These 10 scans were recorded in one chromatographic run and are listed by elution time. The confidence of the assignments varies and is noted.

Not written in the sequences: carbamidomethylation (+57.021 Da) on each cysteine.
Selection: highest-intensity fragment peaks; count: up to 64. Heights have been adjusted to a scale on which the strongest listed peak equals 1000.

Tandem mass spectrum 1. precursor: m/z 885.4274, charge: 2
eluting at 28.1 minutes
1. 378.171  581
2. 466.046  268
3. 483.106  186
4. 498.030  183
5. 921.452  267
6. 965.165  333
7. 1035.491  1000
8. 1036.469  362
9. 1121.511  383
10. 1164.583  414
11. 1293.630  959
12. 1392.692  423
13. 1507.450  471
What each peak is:
m/z 1293.630: y12
m/z 378.171: b3
m/z 1392.692: y13
m/z 1164.583: y11
m/z 1036.469: y10
m/z 921.452: y9
Top candidate: DYVVEKN(+0.98)SETADTLGK
Posterior probability: 0.75

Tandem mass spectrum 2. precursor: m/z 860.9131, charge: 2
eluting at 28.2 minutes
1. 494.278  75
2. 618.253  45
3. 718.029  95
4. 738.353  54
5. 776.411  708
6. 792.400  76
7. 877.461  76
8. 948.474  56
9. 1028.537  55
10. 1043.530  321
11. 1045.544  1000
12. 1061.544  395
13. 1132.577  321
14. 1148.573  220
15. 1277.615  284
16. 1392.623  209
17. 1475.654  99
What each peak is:
m/z 776.411: y7
m/z 1061.544: y10
m/z 1043.530: y10-H2O
m/z 1277.615: y12
m/z 1148.573: y11
m/z 1392.623: y13
m/z 1475.654: y14-H2O
m/z 877.461: y8
m/z 494.278: y4
m/z 948.474: y9
m/z 738.353: y14-H2O++
Top candidate: LNTDESP(+15.99)ATPGQYGVR
Posterior probability: 0.70

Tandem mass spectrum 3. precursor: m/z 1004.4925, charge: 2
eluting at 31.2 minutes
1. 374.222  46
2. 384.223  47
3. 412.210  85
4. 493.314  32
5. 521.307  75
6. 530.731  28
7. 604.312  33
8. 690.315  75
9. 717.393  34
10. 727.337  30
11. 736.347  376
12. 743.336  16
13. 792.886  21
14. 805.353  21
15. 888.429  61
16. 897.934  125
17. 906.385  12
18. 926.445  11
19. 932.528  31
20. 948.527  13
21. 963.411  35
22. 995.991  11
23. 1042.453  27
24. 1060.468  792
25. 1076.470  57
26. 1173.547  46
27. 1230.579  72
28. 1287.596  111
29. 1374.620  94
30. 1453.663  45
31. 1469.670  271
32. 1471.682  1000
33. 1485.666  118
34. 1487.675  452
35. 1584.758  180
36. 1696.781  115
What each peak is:
m/z 1471.682: y15
m/z 1060.468: y10
m/z 736.347: y15++
m/z 1584.758: y16
m/z 897.934: y18++
m/z 1287.596: y13
m/z 1374.620: y14
m/z 690.315: y6
m/z 1230.579: y12
m/z 1173.547: y11
m/z 1453.663: y15-H2O
m/z 963.411: y9
m/z 727.337: y15-H2O++
m/z 530.731: y10++
m/z 1042.453: y10-H2O
m/z 792.886: y16++
m/z 805.353: y7
m/z 948.527: b11
m/z 906.385: y8
m/z 995.991: parent-NH3++
m/z 926.445: y19++
Top candidate: VGGP(+15.99)PLPSGGLPGTDNSDQAR
Posterior probability: 0.35
Lower-ranked matches: VGGPP(+15.99)LPSGGLPGTDNSDQAR, probability 0.35
Too few site-determining ions to place the modification firmly.

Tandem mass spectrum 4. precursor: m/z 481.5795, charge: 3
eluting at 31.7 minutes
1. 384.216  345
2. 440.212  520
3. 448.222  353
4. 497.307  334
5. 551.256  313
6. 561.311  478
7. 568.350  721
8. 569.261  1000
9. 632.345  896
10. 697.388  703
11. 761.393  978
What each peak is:
m/z 569.261: b6
m/z 761.393: y7
m/z 632.345: y6
m/z 568.350: y6-CH4SO
m/z 697.388: y7-CH4SO
m/z 440.212: b5
m/z 561.311: y5
m/z 448.222: y4
m/z 497.307: y5-CH4SO
m/z 551.256: b6-H2O
Top candidate: PSSPAELEALM(+15.99)GPK
Posterior probability: 0.75
Lower-ranked matches: PSSPAELESLMGPK, probability 0.10; PSSPAELEALMGP(+15.99)K, probability 0.10

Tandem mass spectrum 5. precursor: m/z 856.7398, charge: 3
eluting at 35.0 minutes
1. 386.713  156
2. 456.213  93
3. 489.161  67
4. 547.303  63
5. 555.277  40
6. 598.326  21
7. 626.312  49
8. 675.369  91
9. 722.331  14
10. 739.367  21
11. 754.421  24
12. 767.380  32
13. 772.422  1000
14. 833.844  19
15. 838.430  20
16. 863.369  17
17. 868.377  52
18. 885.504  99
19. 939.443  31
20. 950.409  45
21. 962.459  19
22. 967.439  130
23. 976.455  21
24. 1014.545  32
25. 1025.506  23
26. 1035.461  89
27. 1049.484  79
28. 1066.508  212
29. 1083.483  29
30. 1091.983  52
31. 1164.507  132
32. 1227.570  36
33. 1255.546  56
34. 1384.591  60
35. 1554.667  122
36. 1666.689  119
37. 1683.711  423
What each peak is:
m/z 772.422: y8
m/z 1683.711: b15
m/z 1066.508: b10
m/z 386.713: y8++
m/z 967.439: b9
m/z 1554.667: b14
m/z 1666.689: b15-NH3
m/z 885.504: y9
m/z 675.369: y7
m/z 1049.484: b10-NH3
m/z 489.161: FD(-18.01)ED internal
m/z 547.303: PHNVV internal
m/z 868.377: b8
m/z 950.409: b9-NH3
m/z 555.277: PSGVDV internal
m/z 1227.570: y23++
m/z 1014.545: y10
m/z 939.443: a9
m/z 754.421: y8-H2O
m/z 833.844: b15-NH3++
Top candidate: NNAGYPHNVVFD(-18.01)EDEIPSGVDVAK
Posterior probability: 0.15
Lower-ranked matches: NNAGYPHNVVFDED(-18.01)EIPSGVDVAK, probability 0.15; NNAGYPHNVVFDE(-18.01)DEIPSGVDVAK, probability 0.05
Too few site-determining ions to place the modification firmly.

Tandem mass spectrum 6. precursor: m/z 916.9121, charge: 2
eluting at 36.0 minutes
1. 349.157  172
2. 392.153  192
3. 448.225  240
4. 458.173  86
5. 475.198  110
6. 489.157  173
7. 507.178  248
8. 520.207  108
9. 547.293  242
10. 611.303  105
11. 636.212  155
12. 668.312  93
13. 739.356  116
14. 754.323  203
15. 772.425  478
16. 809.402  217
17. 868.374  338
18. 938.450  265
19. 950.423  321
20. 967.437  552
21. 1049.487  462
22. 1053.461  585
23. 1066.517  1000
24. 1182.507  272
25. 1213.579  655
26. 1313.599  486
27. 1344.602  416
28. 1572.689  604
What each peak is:
m/z 1066.517: b10
m/z 1213.579: b11
m/z 1572.689: b14
m/z 967.437: b9
m/z 1313.599: y11
m/z 1049.487: b10-NH3
m/z 868.374: b8
m/z 950.423: b9-NH3
m/z 754.323: b7
m/z 520.207: b5
Top candidate: NNAGYPHNVVFDEDEI
Posterior probability: 0.90
Calculated mass: 1831.8013 Da
Protein match: Plastocyanin major isoform, chloroplastic (DRT112, P42699)
Protein's organism: Arabidopsis thaliana

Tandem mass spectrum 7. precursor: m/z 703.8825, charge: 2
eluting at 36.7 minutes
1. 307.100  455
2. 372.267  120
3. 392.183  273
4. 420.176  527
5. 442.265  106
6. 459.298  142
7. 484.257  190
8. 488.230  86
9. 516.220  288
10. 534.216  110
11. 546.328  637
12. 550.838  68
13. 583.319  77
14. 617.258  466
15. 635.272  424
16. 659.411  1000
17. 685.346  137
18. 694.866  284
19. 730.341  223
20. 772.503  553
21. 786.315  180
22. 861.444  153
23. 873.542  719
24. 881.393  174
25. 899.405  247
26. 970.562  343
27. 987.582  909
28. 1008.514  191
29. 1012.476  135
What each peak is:
m/z 659.411: y6
m/z 987.582: y9
m/z 873.542: y8
m/z 546.328: y5
m/z 772.503: y7
m/z 420.176: b3
m/z 617.258: b5-H2O
m/z 635.272: b5
m/z 970.562: y9-NH3
m/z 694.866: parent-H2O++
m/z 392.183: a3
m/z 730.341: b6-H2O
m/z 861.444: b7
m/z 459.298: y4
m/z 372.267: y3
m/z 534.216: b4
m/z 442.265: y4-NH3
m/z 550.838: y10++
Top candidate: (+27.99)-YDLNTIISSKPK
Posterior probability: 0.90
Calculated mass: 1405.7453 Da

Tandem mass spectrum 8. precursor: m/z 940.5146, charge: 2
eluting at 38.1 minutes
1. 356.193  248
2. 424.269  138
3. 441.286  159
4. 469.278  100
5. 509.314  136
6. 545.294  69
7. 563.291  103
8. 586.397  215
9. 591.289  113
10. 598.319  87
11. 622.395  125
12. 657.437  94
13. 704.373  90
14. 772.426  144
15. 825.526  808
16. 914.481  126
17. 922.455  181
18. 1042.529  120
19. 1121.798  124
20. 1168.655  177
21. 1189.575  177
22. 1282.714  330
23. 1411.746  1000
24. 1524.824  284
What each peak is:
m/z 1411.746: y14
m/z 825.526: y9
m/z 1282.714: y13
m/z 1524.824: y15
m/z 356.193: b4
m/z 586.397: y6
m/z 1168.655: y12
m/z 441.286: a5
m/z 469.278: b5
m/z 657.437: y7
m/z 598.319: b6
Top candidate: VGQAIENN(+0.98)DLPAAGLVLGK
Posterior probability: 0.80
Lower-ranked matches: VGQAIEN(+0.98)NDLPAAGLVLGK, probability 0.05
Too few site-determining ions to place the modification firmly.

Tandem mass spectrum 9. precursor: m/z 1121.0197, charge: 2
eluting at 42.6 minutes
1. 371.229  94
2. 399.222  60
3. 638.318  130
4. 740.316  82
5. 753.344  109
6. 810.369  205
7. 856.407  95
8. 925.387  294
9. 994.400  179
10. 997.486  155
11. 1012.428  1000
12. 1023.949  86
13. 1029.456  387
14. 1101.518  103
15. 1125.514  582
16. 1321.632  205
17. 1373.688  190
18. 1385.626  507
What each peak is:
m/z 1012.428: y10
m/z 1125.514: y11
m/z 1385.626: y13
m/z 925.387: y9
m/z 1321.632: y13-CH4SO
m/z 810.369: y8
m/z 994.400: y10-H2O
m/z 638.318: y6
m/z 753.344: y7
m/z 856.407: b8
m/z 371.229: a4
m/z 740.316: b7-NH3
m/z 399.222: b4
Top candidate: DLGINDEVM(+15.99)LLSDGN(+0.98)GEFTGK
Posterior probability: 0.90
Calculated mass: 2240.0155 Da
Protein match: Peroxiredoxin-2E, chloroplastic (PRXIIE, Q949U7)
Protein's organism: Arabidopsis thaliana

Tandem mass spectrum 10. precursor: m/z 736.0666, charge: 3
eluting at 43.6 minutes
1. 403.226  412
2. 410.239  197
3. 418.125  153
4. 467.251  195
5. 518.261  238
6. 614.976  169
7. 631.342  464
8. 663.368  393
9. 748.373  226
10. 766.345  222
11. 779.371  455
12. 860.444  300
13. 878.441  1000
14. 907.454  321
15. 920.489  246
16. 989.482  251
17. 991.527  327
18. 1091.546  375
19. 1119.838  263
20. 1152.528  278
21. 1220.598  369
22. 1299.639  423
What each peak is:
m/z 631.342: y6
m/z 1299.639: y11
m/z 403.226: y4
m/z 860.444: y8
m/z 989.482: y9
m/z 518.261: y5
m/z 748.373: y13++
m/z 410.239: b5-H2O
Top candidate: SVALGIGIPVFYETQIDNAAK
Posterior probability: 0.90
Calculated mass: 2205.1681 Da

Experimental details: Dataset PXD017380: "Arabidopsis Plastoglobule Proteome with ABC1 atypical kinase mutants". The sample material stems from Arabidopsis thaliana. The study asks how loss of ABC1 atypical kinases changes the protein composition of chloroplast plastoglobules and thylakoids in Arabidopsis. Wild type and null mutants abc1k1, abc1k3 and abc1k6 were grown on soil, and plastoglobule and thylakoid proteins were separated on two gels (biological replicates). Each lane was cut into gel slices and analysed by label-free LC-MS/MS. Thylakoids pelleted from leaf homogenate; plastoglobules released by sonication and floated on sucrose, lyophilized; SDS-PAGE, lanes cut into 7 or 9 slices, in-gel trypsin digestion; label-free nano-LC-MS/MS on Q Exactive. Experimental condition: strain: Col-0; time: 2.5 weeks growth; medium: soil, 16 hour photoperiod. Digestion protease: trypsin. Acquired on Q Exactive.